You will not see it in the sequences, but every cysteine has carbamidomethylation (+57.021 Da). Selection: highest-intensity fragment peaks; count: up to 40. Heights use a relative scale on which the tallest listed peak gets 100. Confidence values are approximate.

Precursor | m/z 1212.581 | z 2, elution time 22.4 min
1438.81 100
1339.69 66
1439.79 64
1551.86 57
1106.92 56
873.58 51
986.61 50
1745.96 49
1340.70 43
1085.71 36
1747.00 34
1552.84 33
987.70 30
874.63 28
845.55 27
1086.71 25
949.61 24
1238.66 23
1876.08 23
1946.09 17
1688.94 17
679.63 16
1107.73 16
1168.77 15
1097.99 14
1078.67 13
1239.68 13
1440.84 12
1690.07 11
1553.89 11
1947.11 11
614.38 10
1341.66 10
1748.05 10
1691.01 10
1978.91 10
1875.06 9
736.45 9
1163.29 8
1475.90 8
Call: VLHEAEGHIVTCETNTGEVYR(+10.01) (almost certain, 99%)
Formula: C96[13C]6H160N26[15N]4O36S
Matched intensity: 88%
Source protein: Small nuclear ribonucleoprotein Sm D3 (Snrpd3, P62320)
Position in protein: 9-29
Observed mass: 2423.147 Da
Residues the ladder does not order: H3-E4, T14-R21
Fragment annotation: y8 949.61, y9 1078.67, y10 1238.66, y11 1339.69, y12 1438.81, y13 1551.86, y14 1688.94, y15 1745.96, y16 1875.06, y17 1946.09, y19(2+) 1106.92, y20(2+) 1163.29, b6 679.63, b7 736.45, b8 873.58, b9 986.61, b10 1085.71, b13 1475.90, b11-18 1168.77, a8 845.55, b8 13C 874.63, b9 13C 987.70, b10 13C 1086.71, y10 13C 1239.68, y11 13C 1340.70, y12 13C 1439.79, y13 13C 1552.84, y14 13C 1690.07, y15 13C 1747.00, y17 13C 1947.11

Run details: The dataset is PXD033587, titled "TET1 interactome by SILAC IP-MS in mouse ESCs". Organism of origin: Mus musculus. Sample conditions: material: embryonic stem cells; silac mix: empty vector IP (light) vs Tet1 FLAG IP (heavy). Enzyme used for proteolysis: trypsin. Fragmentation by CID; spectra measured on LTQ Orbitrap Velos. Fragment tolerance: 0.5 m/z.